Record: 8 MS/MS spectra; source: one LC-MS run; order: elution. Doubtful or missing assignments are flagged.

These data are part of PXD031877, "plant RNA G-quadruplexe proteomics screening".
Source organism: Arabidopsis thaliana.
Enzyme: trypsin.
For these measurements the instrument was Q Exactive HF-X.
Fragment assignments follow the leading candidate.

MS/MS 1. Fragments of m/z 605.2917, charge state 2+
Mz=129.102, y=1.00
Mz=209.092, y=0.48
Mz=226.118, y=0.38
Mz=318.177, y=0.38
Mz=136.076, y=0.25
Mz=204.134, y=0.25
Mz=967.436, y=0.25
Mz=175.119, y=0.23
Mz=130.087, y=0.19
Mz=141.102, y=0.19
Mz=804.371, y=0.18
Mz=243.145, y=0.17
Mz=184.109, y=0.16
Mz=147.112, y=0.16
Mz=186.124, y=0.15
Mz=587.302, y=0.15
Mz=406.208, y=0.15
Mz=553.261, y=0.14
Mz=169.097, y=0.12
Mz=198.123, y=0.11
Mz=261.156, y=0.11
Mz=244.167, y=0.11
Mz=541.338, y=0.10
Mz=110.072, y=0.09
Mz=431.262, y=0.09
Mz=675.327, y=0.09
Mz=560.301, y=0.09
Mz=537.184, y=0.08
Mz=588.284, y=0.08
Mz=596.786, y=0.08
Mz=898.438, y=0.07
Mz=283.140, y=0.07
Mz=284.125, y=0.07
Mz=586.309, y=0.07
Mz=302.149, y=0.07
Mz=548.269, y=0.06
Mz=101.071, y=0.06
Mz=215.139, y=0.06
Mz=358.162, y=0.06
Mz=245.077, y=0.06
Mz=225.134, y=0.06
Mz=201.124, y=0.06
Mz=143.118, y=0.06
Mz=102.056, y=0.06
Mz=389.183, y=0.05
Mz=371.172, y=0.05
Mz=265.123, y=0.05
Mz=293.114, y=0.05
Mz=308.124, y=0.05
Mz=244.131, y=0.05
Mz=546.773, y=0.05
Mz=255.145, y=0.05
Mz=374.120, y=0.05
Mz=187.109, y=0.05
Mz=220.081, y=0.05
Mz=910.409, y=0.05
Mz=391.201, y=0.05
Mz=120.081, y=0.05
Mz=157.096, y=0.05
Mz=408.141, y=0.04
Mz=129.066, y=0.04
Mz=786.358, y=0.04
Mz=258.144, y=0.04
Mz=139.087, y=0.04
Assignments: 102.056 [E immonium], 129.102 [y1-18], 130.087 [y1-17], 136.076 [Y immonium], 147.112 [y1], 225.134 [b2-18], 226.118 [b2-17], 243.145 [b2], 244.131 [y2-17], 261.156 [y2], 389.183 [b3-17], 406.208 [b3], 408.141 [internal YED], 548.269 [y8^2], 560.301 [y4], 675.327 [y5], 786.358 [y6-18], 804.371 [y6], 967.436 [y7]
Top hit: NKYEDE[+57.0215]INK 50%; alternatively NKYEDEINK[+57.0215] 5%
The fragments leave the site open.
Neutral mass: 1208.569 Da

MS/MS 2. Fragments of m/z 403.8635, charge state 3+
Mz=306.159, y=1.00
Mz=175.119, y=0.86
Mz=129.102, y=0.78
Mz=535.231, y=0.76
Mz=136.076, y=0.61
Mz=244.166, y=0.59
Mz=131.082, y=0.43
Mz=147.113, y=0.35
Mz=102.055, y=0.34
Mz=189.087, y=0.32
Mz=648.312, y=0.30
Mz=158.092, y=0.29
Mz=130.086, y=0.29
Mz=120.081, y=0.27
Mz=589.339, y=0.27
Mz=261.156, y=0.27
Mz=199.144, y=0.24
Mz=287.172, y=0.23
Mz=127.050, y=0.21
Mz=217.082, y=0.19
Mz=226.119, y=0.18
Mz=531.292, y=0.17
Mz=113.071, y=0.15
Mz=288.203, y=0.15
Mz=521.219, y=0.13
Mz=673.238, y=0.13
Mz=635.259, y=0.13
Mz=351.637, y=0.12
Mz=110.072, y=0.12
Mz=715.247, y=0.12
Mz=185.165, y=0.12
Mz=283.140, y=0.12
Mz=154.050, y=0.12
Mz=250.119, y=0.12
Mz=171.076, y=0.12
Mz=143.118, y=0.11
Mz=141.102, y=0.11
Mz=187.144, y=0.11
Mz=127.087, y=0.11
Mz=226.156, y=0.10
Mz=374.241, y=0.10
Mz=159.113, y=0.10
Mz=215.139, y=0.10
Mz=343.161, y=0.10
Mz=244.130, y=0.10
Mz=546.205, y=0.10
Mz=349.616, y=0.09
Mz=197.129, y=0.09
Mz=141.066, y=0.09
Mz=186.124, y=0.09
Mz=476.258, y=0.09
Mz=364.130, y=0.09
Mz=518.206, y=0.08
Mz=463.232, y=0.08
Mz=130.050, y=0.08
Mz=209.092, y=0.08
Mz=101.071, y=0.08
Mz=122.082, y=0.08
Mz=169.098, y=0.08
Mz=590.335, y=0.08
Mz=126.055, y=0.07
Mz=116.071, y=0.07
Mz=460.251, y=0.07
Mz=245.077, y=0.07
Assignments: 102.055 [E immonium], 129.102 [y1-18], 130.086 [y1-17], 131.082 [y2^2], 136.076 [Y immonium], 147.113 [y1], 244.130 [y2-17], 261.156 [y2], 283.140 [b2-17], 374.241 [y3], 463.232 [b3]
Top hit: [+57.0215]-NKYEDEINK 30%; alternatively NK[+57.0215]YEDEINK 10%
The fragments leave the site open.
Neutral mass: 1208.569 Da

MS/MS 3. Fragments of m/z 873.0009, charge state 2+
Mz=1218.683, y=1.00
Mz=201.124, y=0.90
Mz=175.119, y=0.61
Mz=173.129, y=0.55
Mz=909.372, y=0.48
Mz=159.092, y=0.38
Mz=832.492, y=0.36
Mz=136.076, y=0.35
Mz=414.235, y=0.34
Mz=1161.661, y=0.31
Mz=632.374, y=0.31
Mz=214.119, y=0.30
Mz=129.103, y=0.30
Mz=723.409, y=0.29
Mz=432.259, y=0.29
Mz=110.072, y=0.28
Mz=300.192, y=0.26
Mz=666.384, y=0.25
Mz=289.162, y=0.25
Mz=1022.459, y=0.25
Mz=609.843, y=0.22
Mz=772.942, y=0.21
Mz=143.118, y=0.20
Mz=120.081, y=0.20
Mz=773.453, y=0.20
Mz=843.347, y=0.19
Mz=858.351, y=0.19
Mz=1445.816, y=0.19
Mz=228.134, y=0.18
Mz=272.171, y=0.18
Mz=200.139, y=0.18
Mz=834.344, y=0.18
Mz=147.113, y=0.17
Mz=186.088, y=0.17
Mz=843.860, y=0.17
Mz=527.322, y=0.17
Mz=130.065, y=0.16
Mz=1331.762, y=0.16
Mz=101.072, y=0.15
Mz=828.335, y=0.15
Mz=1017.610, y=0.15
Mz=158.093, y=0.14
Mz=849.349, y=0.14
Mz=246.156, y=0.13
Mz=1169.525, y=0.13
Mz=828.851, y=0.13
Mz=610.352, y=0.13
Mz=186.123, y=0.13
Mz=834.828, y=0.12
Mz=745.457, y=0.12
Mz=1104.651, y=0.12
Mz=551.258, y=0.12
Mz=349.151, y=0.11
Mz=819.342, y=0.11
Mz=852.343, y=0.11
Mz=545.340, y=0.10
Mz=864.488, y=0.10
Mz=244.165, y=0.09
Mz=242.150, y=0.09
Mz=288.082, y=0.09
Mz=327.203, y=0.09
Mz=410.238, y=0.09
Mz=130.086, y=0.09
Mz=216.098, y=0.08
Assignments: 158.093 [y1-17], 173.129 [a2], 175.119 [y1], 186.123 [internal VN-28], 200.139 [internal NL-28], 201.124 [b2], 214.119 [internal VN], 228.134 [internal NL], 246.156 [y2], 300.192 [b3], 327.203 [internal LVN], 414.235 [b4], 432.259 [y4], 527.322 [b5], 545.340 [y5], 609.843 [y12^2], 632.374 [y6], 666.384 [y13^2], 723.409 [y14^2], 745.457 [y7], 772.942 [y15^2], 832.492 [y8], 864.488 [precursor-17^2], 1017.610 [y9], 1161.661 [y11], 1218.683 [y12], 1331.762 [y13], 1445.816 [y14]
Top hit: SLVNLGGSK[+57.0215]SISISVAR 90%
PTMs: carbamidomethylation on K9 | Elemental formula: C74H133N23O25 | Calculated monoisotopic mass: 1743.9843 Da | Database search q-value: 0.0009 | Taxon: Homo sapiens | Neutral mass: 1743.987 Da | Order not fixed by the main ion series: S1-L2, G7-S8, S14-V15

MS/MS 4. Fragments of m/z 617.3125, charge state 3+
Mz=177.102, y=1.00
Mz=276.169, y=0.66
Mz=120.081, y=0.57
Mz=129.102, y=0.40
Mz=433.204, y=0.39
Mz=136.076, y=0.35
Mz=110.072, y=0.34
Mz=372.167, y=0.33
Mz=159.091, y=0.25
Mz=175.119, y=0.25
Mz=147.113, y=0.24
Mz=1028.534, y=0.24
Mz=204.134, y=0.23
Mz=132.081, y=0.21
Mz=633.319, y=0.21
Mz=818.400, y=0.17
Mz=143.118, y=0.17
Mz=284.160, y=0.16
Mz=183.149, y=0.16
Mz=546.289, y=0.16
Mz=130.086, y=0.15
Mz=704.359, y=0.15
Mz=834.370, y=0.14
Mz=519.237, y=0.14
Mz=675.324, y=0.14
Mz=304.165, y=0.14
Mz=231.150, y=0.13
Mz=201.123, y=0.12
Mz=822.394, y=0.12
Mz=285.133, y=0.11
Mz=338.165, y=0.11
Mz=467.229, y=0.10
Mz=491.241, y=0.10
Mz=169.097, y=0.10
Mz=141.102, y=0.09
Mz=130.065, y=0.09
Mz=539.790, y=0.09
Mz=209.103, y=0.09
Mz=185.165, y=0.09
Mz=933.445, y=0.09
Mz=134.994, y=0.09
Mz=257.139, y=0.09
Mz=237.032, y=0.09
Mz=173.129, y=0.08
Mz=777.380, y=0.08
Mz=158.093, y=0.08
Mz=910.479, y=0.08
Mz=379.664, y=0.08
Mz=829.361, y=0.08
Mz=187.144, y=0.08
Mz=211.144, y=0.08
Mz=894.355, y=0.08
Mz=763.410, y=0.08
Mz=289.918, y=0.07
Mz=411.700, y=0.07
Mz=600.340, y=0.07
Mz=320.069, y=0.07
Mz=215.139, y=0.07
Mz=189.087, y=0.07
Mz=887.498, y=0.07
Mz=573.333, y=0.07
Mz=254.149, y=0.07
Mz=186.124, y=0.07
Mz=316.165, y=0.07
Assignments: 110.072 [H immonium], 120.081 [F immonium], 129.102 [y1-18], 130.086 [y1-17], 136.076 [Y immonium], 147.113 [y1], 173.129 [internal SI-28], 177.102 [a1], 183.149 [internal PI-28], 186.124 [y2-18], 201.123 [internal SI], 204.134 [y2], 209.103 [internal AH], 211.144 [internal PI], 257.139 [internal HF-28], 276.169 [a2], 285.133 [internal HF], 304.165 [b2], 338.165 [b5^2], 372.167 [internal YAH], 411.700 [b6^2], 433.204 [y5], 467.229 [b3], 519.237 [internal YAHF], 546.289 [y6], 633.319 [y7], 675.324 [b5], 704.359 [y8], 818.400 [y9], 822.394 [b6], 1028.534 [y11]
Top hit: [+57.0215]-FVYAHFPINASIGGDGK 70%
Neutral mass: 1848.916 Da

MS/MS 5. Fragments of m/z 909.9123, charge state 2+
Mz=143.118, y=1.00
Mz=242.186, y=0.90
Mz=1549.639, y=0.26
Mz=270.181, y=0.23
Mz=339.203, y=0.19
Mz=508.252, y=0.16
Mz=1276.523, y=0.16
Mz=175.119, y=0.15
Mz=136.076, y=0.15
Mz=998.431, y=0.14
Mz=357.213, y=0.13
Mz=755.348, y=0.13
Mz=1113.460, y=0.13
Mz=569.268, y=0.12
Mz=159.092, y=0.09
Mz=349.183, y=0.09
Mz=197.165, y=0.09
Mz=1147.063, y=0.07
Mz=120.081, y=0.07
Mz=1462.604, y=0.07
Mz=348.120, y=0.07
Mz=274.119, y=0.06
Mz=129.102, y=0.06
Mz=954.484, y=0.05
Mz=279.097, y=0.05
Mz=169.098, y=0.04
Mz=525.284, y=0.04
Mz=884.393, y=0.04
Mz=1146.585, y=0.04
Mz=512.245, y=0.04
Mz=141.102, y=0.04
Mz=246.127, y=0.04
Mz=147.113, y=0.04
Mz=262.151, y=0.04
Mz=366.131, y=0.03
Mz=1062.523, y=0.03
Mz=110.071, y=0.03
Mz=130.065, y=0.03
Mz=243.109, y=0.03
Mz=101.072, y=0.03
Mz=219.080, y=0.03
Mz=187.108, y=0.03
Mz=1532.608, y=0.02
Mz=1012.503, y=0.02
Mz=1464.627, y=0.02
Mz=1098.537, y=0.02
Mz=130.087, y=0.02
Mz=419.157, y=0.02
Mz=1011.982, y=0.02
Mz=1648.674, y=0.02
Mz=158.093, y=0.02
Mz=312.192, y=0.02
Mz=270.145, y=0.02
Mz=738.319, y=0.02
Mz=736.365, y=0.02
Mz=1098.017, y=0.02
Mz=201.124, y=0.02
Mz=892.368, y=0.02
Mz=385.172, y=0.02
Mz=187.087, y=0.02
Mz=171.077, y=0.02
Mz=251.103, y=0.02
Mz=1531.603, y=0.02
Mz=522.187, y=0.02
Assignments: 136.076 [Y immonium], 143.118 [a1], 158.093 [y1-17], 159.092 [W immonium], 169.098 [internal VS-18], 175.119 [y1], 187.108 [internal VS], 242.186 [a2], 251.103 [internal YS], 262.151 [y2], 270.181 [b2], 274.119 [internal SW], 279.097 [internal YD], 339.203 [b3-18], 349.183 [y3], 357.213 [b3], 512.245 [y4], 522.187 [internal YDNE], 525.284 [b4-18], 569.268 [y5], 738.319 [y6-17], 755.348 [y6], 884.393 [y7], 998.431 [y8], 1113.460 [y9], 1276.523 [y10], 1462.604 [y11], 1532.608 [y12-17], 1549.639 [y12]
Top hit: [+57.0215]-LVSWYDNEWGYSSR 65%
Neutral mass: 1817.810 Da

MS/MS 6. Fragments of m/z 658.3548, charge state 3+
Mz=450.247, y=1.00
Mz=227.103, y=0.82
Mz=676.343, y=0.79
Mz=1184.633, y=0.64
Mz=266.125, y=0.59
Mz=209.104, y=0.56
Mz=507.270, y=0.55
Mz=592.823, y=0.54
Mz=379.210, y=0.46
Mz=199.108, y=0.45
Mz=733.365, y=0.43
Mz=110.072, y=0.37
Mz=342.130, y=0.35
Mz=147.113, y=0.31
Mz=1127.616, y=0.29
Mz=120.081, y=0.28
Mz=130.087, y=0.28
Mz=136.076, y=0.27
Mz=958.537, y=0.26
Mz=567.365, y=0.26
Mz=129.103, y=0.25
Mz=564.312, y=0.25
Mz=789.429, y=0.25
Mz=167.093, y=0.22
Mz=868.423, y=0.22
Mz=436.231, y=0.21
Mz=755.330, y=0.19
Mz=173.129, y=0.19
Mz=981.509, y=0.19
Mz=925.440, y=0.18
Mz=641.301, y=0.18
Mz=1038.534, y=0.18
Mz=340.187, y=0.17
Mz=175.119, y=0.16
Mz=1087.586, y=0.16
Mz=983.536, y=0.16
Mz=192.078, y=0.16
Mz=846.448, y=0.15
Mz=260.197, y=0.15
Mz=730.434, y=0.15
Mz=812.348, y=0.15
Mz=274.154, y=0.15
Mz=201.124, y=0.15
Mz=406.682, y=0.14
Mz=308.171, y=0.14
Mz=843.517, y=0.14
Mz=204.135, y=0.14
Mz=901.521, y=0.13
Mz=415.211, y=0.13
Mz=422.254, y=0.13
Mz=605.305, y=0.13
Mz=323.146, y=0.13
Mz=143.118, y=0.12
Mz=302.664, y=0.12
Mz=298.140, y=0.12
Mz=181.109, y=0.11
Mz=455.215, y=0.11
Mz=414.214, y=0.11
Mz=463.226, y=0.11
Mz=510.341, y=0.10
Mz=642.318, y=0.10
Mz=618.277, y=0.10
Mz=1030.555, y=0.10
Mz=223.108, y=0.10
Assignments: 110.072 [H immonium], 129.103 [y1-18], 130.087 [y1-17], 136.076 [Y immonium], 147.113 [y1], 181.109 [a2], 199.108 [internal PE-28], 209.104 [b2], 227.103 [internal PE], 260.197 [y2], 266.125 [b3], 274.154 [b6^2], 298.140 [internal APE], 308.171 [internal H[+57.0215]L], 340.187 [internal PEI], 342.130 [internal PED], 379.210 [b4], 422.254 [a5], 450.247 [b5], 455.215 [internal IPED], 567.365 [y4], 592.823 [y9^2], 618.277 [internal PEDLY], 676.343 [b7], 789.429 [b8], 843.517 [y6], 958.537 [y7], 1087.586 [y8], 1184.633 [y9]
Top hit: AHGLAPEIPEDLYH[+57.0215]LIK 70%
Neutral mass: 1972.043 Da

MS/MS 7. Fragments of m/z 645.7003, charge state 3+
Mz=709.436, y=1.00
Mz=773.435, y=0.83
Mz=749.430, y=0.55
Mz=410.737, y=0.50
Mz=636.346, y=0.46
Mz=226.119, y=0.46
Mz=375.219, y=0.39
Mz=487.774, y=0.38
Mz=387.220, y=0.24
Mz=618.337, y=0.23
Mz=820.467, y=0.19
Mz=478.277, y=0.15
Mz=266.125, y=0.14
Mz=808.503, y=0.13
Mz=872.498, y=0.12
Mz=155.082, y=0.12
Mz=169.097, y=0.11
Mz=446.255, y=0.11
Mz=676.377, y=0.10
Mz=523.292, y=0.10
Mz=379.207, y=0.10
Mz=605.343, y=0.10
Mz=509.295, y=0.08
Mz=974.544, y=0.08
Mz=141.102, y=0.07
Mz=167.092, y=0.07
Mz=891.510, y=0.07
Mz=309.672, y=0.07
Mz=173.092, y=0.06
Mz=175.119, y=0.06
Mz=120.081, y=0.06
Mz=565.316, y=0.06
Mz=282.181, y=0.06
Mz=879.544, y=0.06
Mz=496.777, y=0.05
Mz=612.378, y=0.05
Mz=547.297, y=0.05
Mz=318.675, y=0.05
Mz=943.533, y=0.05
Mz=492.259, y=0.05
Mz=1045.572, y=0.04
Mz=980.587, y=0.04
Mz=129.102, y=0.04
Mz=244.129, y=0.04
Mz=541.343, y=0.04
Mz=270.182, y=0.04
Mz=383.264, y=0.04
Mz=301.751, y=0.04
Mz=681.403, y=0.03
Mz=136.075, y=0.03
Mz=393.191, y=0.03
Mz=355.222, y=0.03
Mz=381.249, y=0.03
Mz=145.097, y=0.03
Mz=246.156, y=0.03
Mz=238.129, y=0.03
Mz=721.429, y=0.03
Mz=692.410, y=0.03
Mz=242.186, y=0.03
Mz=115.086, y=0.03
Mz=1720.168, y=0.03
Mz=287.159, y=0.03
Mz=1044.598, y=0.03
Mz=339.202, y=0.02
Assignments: 141.102 [internal PA-28], 145.097 [internal AT-28], 155.082 [internal AT-18], 167.092 [a1], 169.097 [internal PA], 173.092 [internal AT], 175.119 [y1], 226.119 [internal AAT-18], 238.129 [a2], 244.129 [internal AAT], 246.156 [y2], 266.125 [b2], 282.181 [internal PAL], 309.672 [b6-18^2], 318.675 [b6^2], 339.202 [internal AVPA], 355.222 [y7-64^2], 375.219 [b7^2], 379.207 [b3], 381.249 [internal VPAL], 387.220 [y7^2], 393.191 [y3], 410.737 [b8^2], 446.255 [b9^2], 478.277 [b4], 487.774 [b10-18^2], 492.259 [y4], 496.777 [b10^2], 523.292 [b11-18^2], 541.343 [y5-64], 547.297 [b5-18], 605.343 [y5], 612.378 [y6-64], 618.337 [b6-18], 636.346 [b6], 676.377 [y6], 709.436 [y7-64], 749.430 [b7], 773.435 [y7], 808.503 [y8-64], 820.467 [b8], 872.498 [y8], 879.544 [y9-64], 891.510 [b9], 943.533 [y9], 974.544 [b10-18], 980.587 [y10-64], 1045.572 [b11-18]
Top hit: [+57.0215]-HAIVSAIAATAVPALVM[+15.9949]AR 45%; alternatively H[+57.0215]AIVSAIAATAVPALVM[+15.9949]AR 25%
The fragments leave the site open.
Neutral mass: 1934.079 Da

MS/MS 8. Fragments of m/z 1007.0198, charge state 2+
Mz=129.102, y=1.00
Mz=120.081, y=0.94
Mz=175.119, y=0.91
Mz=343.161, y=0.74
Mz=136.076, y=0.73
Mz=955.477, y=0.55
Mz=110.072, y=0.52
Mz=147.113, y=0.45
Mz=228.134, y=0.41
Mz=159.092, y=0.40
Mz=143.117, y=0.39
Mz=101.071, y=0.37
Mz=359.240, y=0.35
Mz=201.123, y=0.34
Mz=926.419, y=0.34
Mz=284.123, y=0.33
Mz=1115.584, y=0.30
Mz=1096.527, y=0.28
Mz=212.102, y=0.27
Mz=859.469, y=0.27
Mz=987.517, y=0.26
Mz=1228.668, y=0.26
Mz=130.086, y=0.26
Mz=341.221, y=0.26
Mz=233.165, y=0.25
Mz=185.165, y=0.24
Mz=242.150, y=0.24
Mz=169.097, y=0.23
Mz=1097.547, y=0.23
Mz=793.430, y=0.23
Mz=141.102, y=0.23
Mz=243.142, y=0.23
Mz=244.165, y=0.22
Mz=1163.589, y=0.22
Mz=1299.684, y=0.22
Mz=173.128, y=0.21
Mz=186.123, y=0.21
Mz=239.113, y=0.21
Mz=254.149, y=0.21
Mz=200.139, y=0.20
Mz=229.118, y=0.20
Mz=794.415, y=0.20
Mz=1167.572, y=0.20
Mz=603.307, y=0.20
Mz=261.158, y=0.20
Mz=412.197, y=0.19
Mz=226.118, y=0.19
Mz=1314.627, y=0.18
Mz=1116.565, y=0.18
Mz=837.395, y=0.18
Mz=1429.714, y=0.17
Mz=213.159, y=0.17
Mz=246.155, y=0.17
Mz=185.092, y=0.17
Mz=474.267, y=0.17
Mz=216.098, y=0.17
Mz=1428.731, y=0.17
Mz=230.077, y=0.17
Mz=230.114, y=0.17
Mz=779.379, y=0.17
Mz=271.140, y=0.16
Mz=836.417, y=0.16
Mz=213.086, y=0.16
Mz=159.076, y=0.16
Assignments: 101.071 [Q immonium], 175.119 [y1], 200.139 [a2], 228.134 [b2], 246.155 [y2], 343.161 [b3], 359.240 [y3], 474.267 [y4], 603.307 [y5], 859.469 [y7], 987.517 [y8], 1115.584 [y9], 1228.668 [y10], 1299.684 [y11], 1428.731 [y12]
Top hit: LNDLEEALQQAK[+57.0215]EDLAR 65%; alternatively LNDLEEALQQAKE[+57.0215]DLAR 5%
The fragments leave the site open.
Neutral mass: 2012.025 Da